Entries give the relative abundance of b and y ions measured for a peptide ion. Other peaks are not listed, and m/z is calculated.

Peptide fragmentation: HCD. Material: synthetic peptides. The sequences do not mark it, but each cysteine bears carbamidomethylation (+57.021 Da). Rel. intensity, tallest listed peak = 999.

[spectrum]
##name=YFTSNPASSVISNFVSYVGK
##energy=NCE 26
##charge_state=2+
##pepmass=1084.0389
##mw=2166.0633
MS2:
1554.816 999 y15
1000.510 969 y9
1113.594 819 y10
553.298 639 y5
613.262 599 b5
204.134 579 y2
777.912 500 y15^2
1299.694 470 y12
1212.662 380 y11
303.203 370 y3
1386.726 350 y13
311.139 320 b2
412.187 320 b3
913.478 280 y8
652.366 240 y6
466.266 230 y4
928.973 220 y18^2
1054.484 190 b10
781.352 180 b7
1167.568 170 b11
799.435 160 y7
868.384 140 b8
834.933 100 y16^2
1002.507 100 y19^2
1457.763 100 y14
955.416 90 b9
1668.859 80 y16
147.113 60 y1
710.314 60 b6
499.219 50 b4
1515.711 50 b14
1254.600 40 b12
878.449 20 y17^2
1614.780 20 b15

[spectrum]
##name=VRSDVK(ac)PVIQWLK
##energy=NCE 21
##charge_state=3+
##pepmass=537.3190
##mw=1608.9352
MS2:
883.540 999 y7
574.335 819 y4
442.274 480 y7^2
364.208 450 b6^2
727.410 310 b6
687.419 150 y5
557.304 130 b5
527.326 70 y8^2
412.735 50 b7^2
462.269 50 b8^2
786.487 40 y6
458.236 30 b4
446.276 20 y3
518.811 20 b9^2
675.880 20 b11^2
923.531 20 b8
147.113 10 y1
344.213 10 y5^2
732.422 10 b12^2

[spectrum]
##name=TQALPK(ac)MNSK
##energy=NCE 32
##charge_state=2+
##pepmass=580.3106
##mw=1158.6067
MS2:
746.387 999 y6
301.151 509 b3
230.114 460 b2
930.508 410 y8
859.471 170 y7
147.113 120 y1
479.228 100 y4
373.697 80 y6^2
649.334 50 y5
348.188 40 y3
414.235 30 b4
234.145 20 y2
430.239 10 y7^2

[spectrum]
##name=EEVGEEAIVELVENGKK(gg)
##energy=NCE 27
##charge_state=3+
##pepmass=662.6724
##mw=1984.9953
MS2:
689.358 999 y5
788.426 769 y6
814.928 749 y14^2
560.315 490 y4
1030.553 440 y8
259.092 420 b2
901.510 380 y7
1129.621 330 y9
864.462 320 y15^2
857.389 280 b8
446.272 240 y3
721.896 230 y12^2
744.305 230 b7
1085.500 210 b10
261.156 180 y1
786.417 170 y13^2
956.457 130 b9
657.375 110 y11^2
394.717 100 y6^2
565.314 90 y9^2
389.251 70 y2
415.182 70 b4
451.259 70 y7^2
1242.705 70 y10
621.856 60 y10^2
358.161 50 b3
515.780 50 y8^2
1198.584 40 b11
345.182 20 y5^2
544.225 20 b5
673.268 20 b6
1313.742 20 y11

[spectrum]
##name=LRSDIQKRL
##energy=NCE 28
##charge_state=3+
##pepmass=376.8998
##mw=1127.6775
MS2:
472.251 999 b4
416.298 380 y3
544.357 360 y4
585.336 200 b5
329.224 190 y5^2
508.304 100 y8^2
236.629 80 b4^2
288.203 70 y2
272.682 40 y4^2
357.224 40 b3
713.394 30 b6
132.102 20 y1
270.192 20 b2
430.253 20 y7^2
499.299 20 b8^2
657.441 10 y5

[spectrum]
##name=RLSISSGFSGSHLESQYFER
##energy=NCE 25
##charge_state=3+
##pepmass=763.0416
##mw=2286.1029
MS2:
608.807 999 b12^2
958.427 859 y7
665.349 749 b13^2
1071.510 671 y8
729.870 578 b14^2
829.384 437 y6
1079.548 421 b11
604.788 406 y9^2
175.119 250 y1
837.416 219 b16^2
720.331 172 y12^2
742.352 172 y5
1057.003 172 b19^2
614.293 156 y4
676.815 156 y11^2
1066.008 156 y19^2
992.516 140 b10
773.386 125 b15^2
918.947 125 b17^2
451.230 94 y3
648.304 94 y10^2
701.394 94 b7
848.462 94 b8
793.865 78 y13^2
935.495 78 b9
1009.466 78 y18^2
468.251 62 b9^2
1208.569 62 y9
226.119 47 y3^2

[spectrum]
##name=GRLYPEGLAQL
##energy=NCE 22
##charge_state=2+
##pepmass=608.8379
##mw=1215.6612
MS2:
957.515 999 b9
479.261 929 b9^2
543.291 899 b10^2
886.478 869 b8
490.277 559 b4
443.743 549 b8^2
260.160 480 y2
727.398 360 y7
331.198 230 y3
773.394 180 b7
1085.574 180 b10
716.373 160 b6
132.102 70 y1
501.303 40 y5
327.214 30 b3
387.201 30 b7^2
214.130 20 b2
587.330 20 b5
890.462 20 y8
1003.546 10 y9

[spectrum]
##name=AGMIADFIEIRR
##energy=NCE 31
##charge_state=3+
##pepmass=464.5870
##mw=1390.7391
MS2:
510.285 999 y8^2
566.827 839 y9^2
417.253 480 y6^2
660.858 410 y11^2
632.348 230 y10^2
474.767 170 y7^2
175.119 100 y1
260.106 100 b3
129.066 50 b2
444.304 40 y3
573.347 30 y4
222.656 20 y3^2
343.719 10 y5^2
373.190 10 b4
686.431 10 y5

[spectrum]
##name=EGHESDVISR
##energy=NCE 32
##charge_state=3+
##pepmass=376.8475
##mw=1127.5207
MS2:
262.151 999 y2
375.235 949 y3
175.119 360 y1
655.232 250 b6
324.130 170 b3
474.303 100 y4
453.173 70 b4
754.300 50 b7
540.205 30 b5
188.121 20 y3^2
589.330 20 y5

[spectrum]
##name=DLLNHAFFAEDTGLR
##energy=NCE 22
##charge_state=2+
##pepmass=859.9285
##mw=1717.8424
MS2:
1055.516 999 y9
1126.553 949 y10
689.331 859 y12^2
664.341 819 b6
802.415 819 y14^2
446.272 709 y4
745.873 679 y13^2
632.309 559 y11^2
593.304 539 b5
908.447 519 y8
1273.585 440 b11
1263.612 410 y11
811.410 360 b7
761.379 340 y7
958.478 210 b8
1377.655 210 y12
1029.515 190 b9
561.299 180 y5
690.342 170 y6
229.118 150 b2
175.119 120 y1
342.202 120 b3
1544.738 120 b14
456.245 110 b4
1158.558 90 b10
345.224 50 y3
637.296 40 b11^2

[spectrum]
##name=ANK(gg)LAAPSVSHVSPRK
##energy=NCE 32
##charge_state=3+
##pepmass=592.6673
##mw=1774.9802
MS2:
547.309 999 y10^2
618.346 569 y12^2
674.888 450 y13^2
582.828 390 y11^2
428.225 240 b3
487.299 210 y4
810.458 210 y7
1093.611 210 y10
586.367 160 y5
723.426 130 y6
147.113 90 y1
541.309 90 b4
362.217 80 y6^2
405.733 80 y7^2
795.957 80 y14^2
186.087 60 b2
400.267 60 y3
996.559 60 y9
455.267 40 y8^2
683.383 30 b6
909.526 30 y8
1235.686 30 y12

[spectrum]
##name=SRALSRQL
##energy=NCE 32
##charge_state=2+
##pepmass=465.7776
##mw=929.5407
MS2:
687.415 999 y6
336.201 609 b6^2
503.294 290 y4
616.378 290 y5
428.262 270 b4
515.294 260 b5
400.230 210 b7^2
244.140 170 b2
671.395 170 b6
132.102 130 y1
315.178 90 b3
416.262 80 y3
260.160 70 y2
422.262 50 y7^2

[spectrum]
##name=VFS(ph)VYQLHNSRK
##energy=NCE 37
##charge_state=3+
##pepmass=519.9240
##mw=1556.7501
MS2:
641.348 999 y5
754.432 779 y6
504.289 569 y4
882.490 519 y7
523.281 440 y8^2
1045.554 330 y8
147.113 210 y1
441.749 140 y7^2
321.178 120 y5^2
390.246 120 y3
377.720 110 y6^2
247.144 80 b2
572.815 80 y9^2
303.214 50 y2
414.142 20 b3